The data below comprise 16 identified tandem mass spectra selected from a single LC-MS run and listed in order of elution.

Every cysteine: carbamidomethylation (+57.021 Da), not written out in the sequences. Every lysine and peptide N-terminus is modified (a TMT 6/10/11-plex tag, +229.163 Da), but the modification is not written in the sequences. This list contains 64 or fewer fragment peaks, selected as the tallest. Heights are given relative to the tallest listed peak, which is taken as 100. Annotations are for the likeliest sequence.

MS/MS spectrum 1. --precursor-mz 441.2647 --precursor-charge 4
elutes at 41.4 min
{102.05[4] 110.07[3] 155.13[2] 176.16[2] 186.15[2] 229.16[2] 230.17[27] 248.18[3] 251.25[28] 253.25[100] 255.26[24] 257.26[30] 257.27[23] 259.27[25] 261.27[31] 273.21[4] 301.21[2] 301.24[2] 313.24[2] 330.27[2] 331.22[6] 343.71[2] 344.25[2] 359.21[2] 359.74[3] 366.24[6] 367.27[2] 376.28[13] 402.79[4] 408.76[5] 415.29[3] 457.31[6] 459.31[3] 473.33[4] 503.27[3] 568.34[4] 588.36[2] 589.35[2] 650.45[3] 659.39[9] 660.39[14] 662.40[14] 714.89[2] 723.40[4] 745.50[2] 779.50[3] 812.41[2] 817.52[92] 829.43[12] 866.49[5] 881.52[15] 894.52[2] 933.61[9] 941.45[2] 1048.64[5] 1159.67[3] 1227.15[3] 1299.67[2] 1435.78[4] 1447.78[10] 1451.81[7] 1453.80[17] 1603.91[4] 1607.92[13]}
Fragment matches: 376.28 y1 +K, 367.27 y2²⁺ +K, 402.79 y3²⁺ +A, 933.61 y4 +E, 1048.64 y5 +D, 589.35 y6²⁺ +E, 301.21 b1 +A, 457.31 b2 +R, 229.16 b2²⁺, 829.43 b5 +QED, 1159.67 y6-H2O, 568.34 b3-NH3, 812.41 b5-NH3, 941.45 b6-NH3, 273.21 a1, 102.05 immonium E, 230.17 cleaved tag
Match: ARQEDEAKK [0.90]

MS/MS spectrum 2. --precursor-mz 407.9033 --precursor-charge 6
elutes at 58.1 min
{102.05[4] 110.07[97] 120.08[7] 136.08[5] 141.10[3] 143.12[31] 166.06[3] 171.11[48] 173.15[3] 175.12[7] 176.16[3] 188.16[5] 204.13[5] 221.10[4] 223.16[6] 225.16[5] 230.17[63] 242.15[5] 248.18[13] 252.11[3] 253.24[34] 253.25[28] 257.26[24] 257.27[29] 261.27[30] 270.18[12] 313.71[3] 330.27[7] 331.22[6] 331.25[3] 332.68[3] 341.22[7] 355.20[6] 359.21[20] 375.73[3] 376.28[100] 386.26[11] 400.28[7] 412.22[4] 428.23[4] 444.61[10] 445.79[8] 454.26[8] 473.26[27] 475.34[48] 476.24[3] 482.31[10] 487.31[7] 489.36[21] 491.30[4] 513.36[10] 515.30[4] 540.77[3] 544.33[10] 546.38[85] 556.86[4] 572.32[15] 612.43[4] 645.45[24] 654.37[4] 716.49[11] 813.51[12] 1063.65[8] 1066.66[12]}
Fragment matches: 376.28 y1 +K, 489.36 y2 +L, 313.71 y3²⁺ +H, 556.86 y5²⁺ +KE, 359.21 b1 +E, 473.26 b2 +N, 572.32 b3 +V, 355.20 b4²⁺ +H, 412.22 b5²⁺ +N, 476.24 b6²⁺ +Q, 540.77 b7²⁺ +E, 331.22 a1, 544.33 a3, 102.05 immonium E, 110.07 immonium H, 230.17 cleaved tag
Match: ENVHNQEHIKEHLK [0.99]

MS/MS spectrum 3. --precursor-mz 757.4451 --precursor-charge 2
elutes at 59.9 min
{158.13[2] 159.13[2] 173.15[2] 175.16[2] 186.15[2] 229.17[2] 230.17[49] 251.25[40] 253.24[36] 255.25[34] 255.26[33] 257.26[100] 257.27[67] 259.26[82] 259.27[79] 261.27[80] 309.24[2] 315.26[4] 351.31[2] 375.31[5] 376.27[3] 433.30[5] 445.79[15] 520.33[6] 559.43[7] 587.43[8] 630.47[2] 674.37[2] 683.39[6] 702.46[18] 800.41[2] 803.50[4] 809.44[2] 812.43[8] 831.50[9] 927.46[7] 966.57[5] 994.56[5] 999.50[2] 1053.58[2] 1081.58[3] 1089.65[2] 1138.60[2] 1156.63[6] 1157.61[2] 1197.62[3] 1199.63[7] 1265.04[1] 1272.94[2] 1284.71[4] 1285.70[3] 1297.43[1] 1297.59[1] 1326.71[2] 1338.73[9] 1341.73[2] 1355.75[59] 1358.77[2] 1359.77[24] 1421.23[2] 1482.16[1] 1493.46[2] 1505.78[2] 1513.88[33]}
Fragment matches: 376.27 y1 +K, 433.30 y2 +G, 520.33 y3 +S, 683.39 y4 +Y, 812.43 y5 +E, 927.46 y6 +D, 587.43 b1 +K, 702.46 b2 +D, 831.50 b3 +E, 994.56 b4 +Y, 1081.58 b5 +S, 1138.60 b6 +G, 559.43 a1, 803.50 a3, 966.57 a4, 1513.88 parent, 230.17 cleaved tag
Match: KDEYSGK [0.90]

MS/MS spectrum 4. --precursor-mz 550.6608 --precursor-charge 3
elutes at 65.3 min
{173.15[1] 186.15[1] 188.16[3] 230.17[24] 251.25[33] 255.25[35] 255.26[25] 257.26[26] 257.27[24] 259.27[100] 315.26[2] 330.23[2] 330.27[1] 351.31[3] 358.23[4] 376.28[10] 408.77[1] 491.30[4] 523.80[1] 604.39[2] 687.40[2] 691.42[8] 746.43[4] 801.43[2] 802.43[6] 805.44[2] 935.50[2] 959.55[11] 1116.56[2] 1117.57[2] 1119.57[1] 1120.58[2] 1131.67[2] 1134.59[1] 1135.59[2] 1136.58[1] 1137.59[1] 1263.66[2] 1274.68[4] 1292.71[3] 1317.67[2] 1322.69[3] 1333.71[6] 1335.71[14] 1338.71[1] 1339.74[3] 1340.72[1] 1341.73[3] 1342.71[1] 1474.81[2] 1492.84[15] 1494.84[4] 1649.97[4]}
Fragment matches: 376.28 y1 +K, 491.30 y2 +D, 604.39 y3 +L, 691.42 y4 +S, 935.50 y6 +ED, 358.23 b1 +Q, 959.55 b4 +KED, 523.80 b5²⁺ +S, 330.23 a1, 1649.97 parent, 230.17 cleaved tag
Match: QKEDSLDK [0.90]

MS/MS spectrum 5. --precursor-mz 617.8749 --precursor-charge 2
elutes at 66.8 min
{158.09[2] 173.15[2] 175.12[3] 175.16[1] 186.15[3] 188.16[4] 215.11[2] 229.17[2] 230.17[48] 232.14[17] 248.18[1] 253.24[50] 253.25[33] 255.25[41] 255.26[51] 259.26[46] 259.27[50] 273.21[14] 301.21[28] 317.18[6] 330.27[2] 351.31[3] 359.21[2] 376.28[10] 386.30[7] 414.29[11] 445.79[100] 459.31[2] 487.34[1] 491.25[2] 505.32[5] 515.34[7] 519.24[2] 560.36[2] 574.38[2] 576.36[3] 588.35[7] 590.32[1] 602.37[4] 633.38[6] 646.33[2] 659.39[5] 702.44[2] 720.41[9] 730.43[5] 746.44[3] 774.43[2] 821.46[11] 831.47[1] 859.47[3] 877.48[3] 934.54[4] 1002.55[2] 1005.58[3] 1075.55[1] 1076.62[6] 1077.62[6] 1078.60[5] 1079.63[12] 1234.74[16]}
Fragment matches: 376.28 y1 +K, 505.32 y2 +E, 576.36 y3 +A, 633.38 y4 +G, 720.41 y5 +S, 821.46 y6 +T, 934.54 y7 +I, 301.21 b1 +A, 414.29 b2 +I, 515.34 b3 +T, 602.37 b4 +S, 659.39 b5 +G, 730.43 b6 +A, 859.47 b7 +E, 273.21 a1, 386.30 a2, 487.34 a3, 574.38 a4, 831.47 a7, 1234.74 parent, 230.17 cleaved tag
Match: AITSGAEK [0.99]

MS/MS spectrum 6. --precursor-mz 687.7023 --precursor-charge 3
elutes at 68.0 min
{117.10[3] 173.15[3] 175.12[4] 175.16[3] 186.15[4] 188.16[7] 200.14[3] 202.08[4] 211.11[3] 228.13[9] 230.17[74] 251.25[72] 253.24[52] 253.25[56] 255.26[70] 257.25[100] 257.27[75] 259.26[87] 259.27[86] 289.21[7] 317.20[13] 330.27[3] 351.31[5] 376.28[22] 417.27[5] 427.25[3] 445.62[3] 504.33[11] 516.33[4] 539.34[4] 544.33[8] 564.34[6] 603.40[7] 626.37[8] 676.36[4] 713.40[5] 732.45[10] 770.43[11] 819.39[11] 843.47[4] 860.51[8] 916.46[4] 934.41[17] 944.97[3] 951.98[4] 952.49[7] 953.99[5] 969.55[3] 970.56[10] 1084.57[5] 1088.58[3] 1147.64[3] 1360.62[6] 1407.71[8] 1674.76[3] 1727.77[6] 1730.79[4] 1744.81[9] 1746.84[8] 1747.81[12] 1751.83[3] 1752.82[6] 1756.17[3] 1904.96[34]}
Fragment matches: 376.28 y1 +K, 539.34 y2 +Y, 626.37 y3 +S, 713.40 y4 +S, 770.43 y5 +G, 564.34 y6²⁺ +K, 317.20 b1 +S, 544.33 b3 +QV, 819.39 b5 +CD, 934.41 b6 +D, 427.25 b2-H2O, 289.21 a1, 417.27 a2, 516.33 a3, 230.17 cleaved tag
Match: SQVCDDKGSSYK [0.90]

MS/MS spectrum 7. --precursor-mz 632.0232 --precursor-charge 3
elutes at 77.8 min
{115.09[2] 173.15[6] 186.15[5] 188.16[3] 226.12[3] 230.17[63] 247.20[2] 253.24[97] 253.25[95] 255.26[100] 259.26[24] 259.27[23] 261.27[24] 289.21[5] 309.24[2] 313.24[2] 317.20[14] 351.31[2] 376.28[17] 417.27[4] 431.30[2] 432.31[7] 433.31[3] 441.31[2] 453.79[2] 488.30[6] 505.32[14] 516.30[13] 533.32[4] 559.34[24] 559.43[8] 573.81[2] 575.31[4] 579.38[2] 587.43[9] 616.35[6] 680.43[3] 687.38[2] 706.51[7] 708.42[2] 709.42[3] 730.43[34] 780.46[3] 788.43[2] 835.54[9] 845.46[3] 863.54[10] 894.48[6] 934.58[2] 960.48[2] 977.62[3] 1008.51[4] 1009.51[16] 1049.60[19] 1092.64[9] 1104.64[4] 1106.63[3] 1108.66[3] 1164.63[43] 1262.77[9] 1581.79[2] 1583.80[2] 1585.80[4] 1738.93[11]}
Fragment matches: 376.28 y1 +K, 505.32 y2 +E, 730.43 y4 +PQ, 845.46 y5 +D, 960.48 y6 +D, 587.43 b1 +K, 863.54 b3 +FE, 934.58 b4 +A, 1049.60 b5 +D, 1164.63 b6 +D, 616.35 y3-NH3, 516.30 b5-H2O²⁺, 573.81 b6-H2O²⁺, 559.43 a1, 706.51 a2, 835.54 a3, 230.17 cleaved tag
Match: KFEADDPQEK [0.99]

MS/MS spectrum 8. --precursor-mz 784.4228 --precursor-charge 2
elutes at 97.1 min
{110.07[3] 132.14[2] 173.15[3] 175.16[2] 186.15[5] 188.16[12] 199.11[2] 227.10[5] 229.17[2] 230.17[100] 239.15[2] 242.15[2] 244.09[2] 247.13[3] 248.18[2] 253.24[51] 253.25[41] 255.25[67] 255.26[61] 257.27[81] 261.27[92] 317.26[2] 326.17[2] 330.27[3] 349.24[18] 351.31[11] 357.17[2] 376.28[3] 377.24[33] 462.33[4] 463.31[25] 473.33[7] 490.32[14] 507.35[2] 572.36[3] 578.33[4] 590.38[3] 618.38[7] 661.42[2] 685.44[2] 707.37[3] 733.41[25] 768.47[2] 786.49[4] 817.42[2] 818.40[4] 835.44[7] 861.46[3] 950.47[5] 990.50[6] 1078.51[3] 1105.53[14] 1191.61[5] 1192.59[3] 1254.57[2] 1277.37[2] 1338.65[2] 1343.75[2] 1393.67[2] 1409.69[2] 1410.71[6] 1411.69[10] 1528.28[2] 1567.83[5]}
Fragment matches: 463.31 y2 +KS, 578.33 y3 +D, 707.37 y4 +E, 835.44 y5 +Q, 950.47 y6 +D, 1078.51 y7 +Q, 1191.61 y8 +L, 377.24 b1 +F, 490.32 b2 +L, 618.38 b3 +Q, 733.41 b4 +D, 861.46 b5 +Q, 990.50 b6 +E, 1105.53 b7 +D, 817.42 y5-H2O, 818.40 y5-NH3, 349.24 a1, 462.33 a2, 590.38 a3, 1567.83 parent, 357.17 int. LQD, 230.17 cleaved tag
Match: FLQDQEDKS [0.99]

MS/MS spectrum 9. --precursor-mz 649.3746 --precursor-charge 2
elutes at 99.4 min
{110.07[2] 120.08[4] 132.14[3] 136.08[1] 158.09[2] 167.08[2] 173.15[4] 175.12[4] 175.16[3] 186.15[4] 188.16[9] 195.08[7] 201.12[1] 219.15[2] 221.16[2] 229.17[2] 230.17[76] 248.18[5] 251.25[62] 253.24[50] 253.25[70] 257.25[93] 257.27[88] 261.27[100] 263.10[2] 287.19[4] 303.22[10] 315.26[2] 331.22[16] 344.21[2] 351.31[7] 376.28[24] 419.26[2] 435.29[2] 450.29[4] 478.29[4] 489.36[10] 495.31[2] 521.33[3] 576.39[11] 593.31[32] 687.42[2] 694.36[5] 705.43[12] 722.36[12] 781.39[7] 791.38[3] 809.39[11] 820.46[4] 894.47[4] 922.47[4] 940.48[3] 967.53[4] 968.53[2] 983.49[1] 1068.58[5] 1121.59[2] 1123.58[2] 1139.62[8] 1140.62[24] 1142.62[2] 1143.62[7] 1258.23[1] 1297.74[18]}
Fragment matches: 376.28 y1 +K, 489.36 y2 +L, 576.39 y3 +S, 705.43 y4 +E, 820.46 y5 +D, 967.53 y6 +F, 331.22 b1 +T, 478.29 b2 +F, 593.31 b3 +D, 722.36 b4 +E, 809.39 b5 +S, 922.47 b6 +L, 687.42 y4-H2O, 344.21 y4-H2O²⁺, 791.38 b5-H2O, 303.22 a1, 450.29 a2, 694.36 a4, 781.39 a5, 1297.74 parent, 120.08 immonium F, 230.17 cleaved tag
Match: TFDESLK [0.99]

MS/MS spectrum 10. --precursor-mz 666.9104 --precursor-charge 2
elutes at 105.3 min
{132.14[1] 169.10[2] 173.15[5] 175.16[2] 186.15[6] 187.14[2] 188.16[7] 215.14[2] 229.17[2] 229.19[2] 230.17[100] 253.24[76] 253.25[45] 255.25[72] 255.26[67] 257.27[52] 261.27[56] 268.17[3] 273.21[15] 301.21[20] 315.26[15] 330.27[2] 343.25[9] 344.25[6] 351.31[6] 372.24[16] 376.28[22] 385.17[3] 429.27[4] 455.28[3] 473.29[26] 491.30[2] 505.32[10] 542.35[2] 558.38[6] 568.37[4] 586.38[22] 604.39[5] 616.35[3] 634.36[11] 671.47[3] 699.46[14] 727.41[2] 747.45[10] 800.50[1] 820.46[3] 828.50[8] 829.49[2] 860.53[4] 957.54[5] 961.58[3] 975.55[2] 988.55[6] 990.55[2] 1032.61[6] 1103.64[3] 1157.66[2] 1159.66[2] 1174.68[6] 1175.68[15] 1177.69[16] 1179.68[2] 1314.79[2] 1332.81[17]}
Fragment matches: 376.28 y1 +K, 505.32 y2 +E, 634.36 y3 +E, 747.45 y4 +L, 860.53 y5 +L, 961.58 y6 +T, 1032.61 y7 +A, 301.21 b1 +A, 372.24 b2 +A, 473.29 b3 +T, 586.38 b4 +L, 699.46 b5 +L, 828.50 b6 +E, 957.54 b7 +E, 616.35 y3-H2O, 455.28 b3-H2O, 568.37 b4-H2O, 273.21 a1, 344.25 a2, 558.38 a4, 671.47 a5, 800.50 a6, 1332.81 parent, 230.17 cleaved tag
Match: AATLLEEK [0.99]

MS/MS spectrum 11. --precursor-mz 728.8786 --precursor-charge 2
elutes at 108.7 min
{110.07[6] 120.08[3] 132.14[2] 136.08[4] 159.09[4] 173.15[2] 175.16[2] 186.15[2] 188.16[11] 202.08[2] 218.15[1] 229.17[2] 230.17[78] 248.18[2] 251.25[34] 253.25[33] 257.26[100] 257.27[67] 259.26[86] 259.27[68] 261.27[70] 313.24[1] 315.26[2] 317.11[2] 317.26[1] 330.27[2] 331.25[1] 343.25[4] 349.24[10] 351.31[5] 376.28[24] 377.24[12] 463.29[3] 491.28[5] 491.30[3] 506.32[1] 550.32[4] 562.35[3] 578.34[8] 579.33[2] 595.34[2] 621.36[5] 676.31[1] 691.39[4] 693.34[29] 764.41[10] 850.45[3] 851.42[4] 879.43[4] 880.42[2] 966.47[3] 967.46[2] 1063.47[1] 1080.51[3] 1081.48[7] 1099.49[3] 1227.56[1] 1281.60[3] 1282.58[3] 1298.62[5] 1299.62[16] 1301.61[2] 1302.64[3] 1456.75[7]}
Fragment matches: 376.28 y1 +K, 491.30 y2 +D, 578.34 y3 +S, 764.41 y4 +W, 1080.51 y7 +NSD, 377.24 b1 +F, 491.28 b2 +N, 693.34 b4 +SD, 879.43 b5 +W, 1081.48 b7 +SD, 676.31 b4-NH3, 1063.47 b7-H2O, 349.24 a1, 463.29 a2, 550.32 a3, 851.42 a5, 1456.75 parent, 120.08 immonium F, 159.09 immonium W, 230.17 cleaved tag
Match: FNSDWSDK [0.99]

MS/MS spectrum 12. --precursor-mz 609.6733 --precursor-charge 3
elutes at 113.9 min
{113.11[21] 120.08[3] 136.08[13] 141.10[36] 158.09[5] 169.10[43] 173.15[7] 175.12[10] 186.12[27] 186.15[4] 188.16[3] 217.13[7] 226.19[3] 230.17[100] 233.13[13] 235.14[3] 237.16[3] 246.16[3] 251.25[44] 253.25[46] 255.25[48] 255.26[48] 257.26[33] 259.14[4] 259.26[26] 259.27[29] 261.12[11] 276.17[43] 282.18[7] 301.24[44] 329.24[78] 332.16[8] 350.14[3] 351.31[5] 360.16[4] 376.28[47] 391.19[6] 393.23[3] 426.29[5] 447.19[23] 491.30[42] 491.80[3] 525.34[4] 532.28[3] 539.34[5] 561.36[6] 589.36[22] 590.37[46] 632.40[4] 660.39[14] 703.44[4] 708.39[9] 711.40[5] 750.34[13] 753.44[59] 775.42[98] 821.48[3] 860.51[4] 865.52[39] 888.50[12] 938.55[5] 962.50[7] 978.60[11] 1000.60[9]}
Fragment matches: 175.12 y1 +R, 276.17 y2 +T, 391.19 y3 +D, 750.34 y6 +PFD, 962.50 y8 +IV, 393.23 b1 +Y, 865.52 b3 +KD, 978.60 b4 +I, 539.34 b5²⁺ +V, 158.09 y1-NH3, 259.14 y2-NH3, 120.08 immonium F, 136.08 immonium Y, 230.17 cleaved tag
Match: YKDIVPFDDTR [0.90]

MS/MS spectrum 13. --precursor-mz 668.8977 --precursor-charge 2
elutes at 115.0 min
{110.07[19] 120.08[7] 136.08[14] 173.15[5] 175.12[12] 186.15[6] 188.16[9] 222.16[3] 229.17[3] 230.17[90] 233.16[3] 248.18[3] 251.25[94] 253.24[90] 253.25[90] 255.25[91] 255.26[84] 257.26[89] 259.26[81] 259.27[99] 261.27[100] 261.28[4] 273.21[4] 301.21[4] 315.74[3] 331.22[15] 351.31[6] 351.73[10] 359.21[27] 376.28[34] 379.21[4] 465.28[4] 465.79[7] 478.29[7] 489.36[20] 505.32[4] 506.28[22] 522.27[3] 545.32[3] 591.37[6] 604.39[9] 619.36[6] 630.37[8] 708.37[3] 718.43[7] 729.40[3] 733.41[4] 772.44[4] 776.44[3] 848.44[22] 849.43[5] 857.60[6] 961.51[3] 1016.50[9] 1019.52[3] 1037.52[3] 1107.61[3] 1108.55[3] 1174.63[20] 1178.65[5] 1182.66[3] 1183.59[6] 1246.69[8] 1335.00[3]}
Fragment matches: 376.28 y1 +K, 489.36 y2 +I, 604.39 y3 +D, 718.43 y4 +N, 359.21 b1 +E, 506.28 b2 +F, 619.36 b3 +I, 733.41 b4 +N, 848.44 b5 +D, 961.51 b6 +I, 331.22 a1, 478.29 a2, 591.37 a3, 120.08 immonium F, 230.17 cleaved tag
Match: EFINDIK [0.85]; or another sequence or form [0.15]

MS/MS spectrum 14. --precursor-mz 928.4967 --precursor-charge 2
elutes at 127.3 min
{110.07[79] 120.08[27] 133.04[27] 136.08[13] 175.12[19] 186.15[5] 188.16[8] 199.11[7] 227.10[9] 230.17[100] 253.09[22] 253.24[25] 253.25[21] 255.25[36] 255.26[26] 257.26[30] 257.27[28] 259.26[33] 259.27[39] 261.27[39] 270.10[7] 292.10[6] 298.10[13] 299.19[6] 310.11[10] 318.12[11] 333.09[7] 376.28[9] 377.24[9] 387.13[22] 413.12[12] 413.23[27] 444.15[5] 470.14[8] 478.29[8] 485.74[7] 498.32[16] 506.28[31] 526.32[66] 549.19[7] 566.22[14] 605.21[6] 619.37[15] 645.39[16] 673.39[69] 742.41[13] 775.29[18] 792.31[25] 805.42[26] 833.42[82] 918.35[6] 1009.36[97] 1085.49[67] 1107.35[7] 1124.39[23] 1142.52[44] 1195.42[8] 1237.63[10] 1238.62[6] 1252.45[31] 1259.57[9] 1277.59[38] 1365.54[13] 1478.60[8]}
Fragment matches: 376.28 y1 +K, 1237.63 y8, 377.24 b1 +F, 506.28 b2 +E, 619.37 b3 +L, 478.29 a2, 120.08 immonium F, 136.08 immonium Y, 230.17 cleaved tag
Match: FELPNYEEQTK [0.90]

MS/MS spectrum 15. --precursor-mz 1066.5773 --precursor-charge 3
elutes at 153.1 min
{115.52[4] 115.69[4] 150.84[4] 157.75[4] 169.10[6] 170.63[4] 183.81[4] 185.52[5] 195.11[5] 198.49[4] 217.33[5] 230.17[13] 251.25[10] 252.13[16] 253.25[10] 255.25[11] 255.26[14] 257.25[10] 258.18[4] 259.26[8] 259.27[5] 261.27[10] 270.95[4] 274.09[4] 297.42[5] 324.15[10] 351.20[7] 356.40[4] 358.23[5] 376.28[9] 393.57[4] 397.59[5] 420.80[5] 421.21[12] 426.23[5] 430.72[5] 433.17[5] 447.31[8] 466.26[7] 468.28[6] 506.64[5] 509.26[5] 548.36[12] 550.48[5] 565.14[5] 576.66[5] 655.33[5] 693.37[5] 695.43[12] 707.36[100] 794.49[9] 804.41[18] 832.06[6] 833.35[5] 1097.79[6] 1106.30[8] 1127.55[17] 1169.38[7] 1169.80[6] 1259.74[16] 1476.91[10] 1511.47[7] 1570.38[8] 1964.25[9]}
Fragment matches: 376.28 y1 +K, 447.31 y2 +A, 548.36 y3 +T, 695.43 y4 +F, 794.49 y5 +V, 1259.74 y10, 358.23 b1 +Q, 707.36 b4 +YAD, 804.41 b5 +P, 1127.55 b8 +PPE, 252.13 int. PPG, 324.15 int. PPE, 421.21 int. PPPE, 466.26 int. PPGTL, 468.28 int. PATVV, 230.17 cleaved tag
Match: QYADPPPEPATVVEQSPPGTLVFTAK [0.90]

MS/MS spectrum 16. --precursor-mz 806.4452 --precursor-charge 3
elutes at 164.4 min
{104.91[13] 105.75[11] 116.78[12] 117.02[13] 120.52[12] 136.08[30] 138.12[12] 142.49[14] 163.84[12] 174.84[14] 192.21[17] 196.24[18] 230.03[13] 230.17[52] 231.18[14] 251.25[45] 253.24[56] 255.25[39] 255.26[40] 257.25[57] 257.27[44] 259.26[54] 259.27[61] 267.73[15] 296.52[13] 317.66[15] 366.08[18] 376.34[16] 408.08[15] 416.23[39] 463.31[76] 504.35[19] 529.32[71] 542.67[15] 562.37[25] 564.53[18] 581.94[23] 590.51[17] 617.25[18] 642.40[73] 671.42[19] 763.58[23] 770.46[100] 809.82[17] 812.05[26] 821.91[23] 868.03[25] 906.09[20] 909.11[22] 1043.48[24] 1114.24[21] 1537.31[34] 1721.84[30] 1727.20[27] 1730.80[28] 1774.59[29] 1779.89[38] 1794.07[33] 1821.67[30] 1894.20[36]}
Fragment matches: 463.31 y2 +SK, 562.37 y3 +V, 416.23 b2 +DA, 529.32 b3 +I, 642.40 b4 +I, 770.46 b6 +AG, 230.17 cleaved tag
Match: DAIIAGLNETDGDLDLVSK [0.90]

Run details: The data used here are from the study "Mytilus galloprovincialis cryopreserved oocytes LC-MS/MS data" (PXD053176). Sample species: Mytilus galloprovincialis. Recorded for this sample: material: oocytes; multiplexed conditions: seawater control, DMSO 1.5 M, ethylene glycol 1.5 M, each cryoprotectant with flash freezing or monitored slow freezing; fraction: 4. Protein cleavage by trypsin. Instrument of acquisition: LTQ Orbitrap Elite.